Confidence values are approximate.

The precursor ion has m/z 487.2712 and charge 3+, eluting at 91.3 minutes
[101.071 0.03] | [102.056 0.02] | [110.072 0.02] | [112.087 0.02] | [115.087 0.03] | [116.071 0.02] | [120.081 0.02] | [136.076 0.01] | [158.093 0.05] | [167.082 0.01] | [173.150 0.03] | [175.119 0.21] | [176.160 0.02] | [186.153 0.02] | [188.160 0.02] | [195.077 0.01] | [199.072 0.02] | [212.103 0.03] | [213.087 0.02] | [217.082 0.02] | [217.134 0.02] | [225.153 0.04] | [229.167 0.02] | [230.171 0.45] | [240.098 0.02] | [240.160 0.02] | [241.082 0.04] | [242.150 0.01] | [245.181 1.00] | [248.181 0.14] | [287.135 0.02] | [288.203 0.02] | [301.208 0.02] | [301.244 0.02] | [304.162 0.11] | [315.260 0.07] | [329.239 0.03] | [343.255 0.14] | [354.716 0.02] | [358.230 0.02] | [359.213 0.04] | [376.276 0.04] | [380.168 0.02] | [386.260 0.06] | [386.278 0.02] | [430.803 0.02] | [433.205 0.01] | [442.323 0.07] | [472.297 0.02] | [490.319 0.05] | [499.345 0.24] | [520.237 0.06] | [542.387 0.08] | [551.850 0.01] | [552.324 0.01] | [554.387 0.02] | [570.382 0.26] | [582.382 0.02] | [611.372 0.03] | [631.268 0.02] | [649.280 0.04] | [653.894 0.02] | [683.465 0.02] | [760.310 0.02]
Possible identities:
  (tmt)-IVGAIQESEER | 0.99
Modified residues: a TMT 6/10/11-plex tag on the N-terminus
Elemental formula: C59[13C]4H107N16[15N]O22
Calculated mass: 1458.7881 Da
Error: +2.5 ppm
Bonds covered: 10 of 10
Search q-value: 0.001
Protein match: ATP synthase subunit b, chloroplastic (atpF, Q4G399)
Position in protein: 61-71
Protein's organism: Emiliania huxleyi
Neutral mass: 1458.792 Da
Order taken from the database: none
Fragment annotation:
230.171	whole tag
570.382	b4
499.345	b3
175.119	y1
343.255	b1
304.162	y2
542.387	a4
315.260	a1
442.323	b2
520.237	y4
158.093	y1-NH3
649.280	y5
101.071	Imm-Q
102.056	Imm-E
380.168	y6-H2O^2
683.465	b5
631.268	y5-H2O
112.087	Imm-R-NH3
760.310	y6-NH3
287.135	y2-NH3
433.205	y3
242.150	internal-GAI

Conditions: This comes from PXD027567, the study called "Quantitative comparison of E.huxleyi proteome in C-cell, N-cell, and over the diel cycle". Source organism: Emiliania huxleyi. Cells sonicated in SDS buffer, FASP/on-filter tryptic digest, TMT labelling, C18 desalting; nanoLC (EASY-nLC 1000, C18, 4 h gradient) on Q Exactive HF. Proteins were digested with trypsin. The measurements used Q Exactive HF as the mass spectrometer and HCD for fragmentation.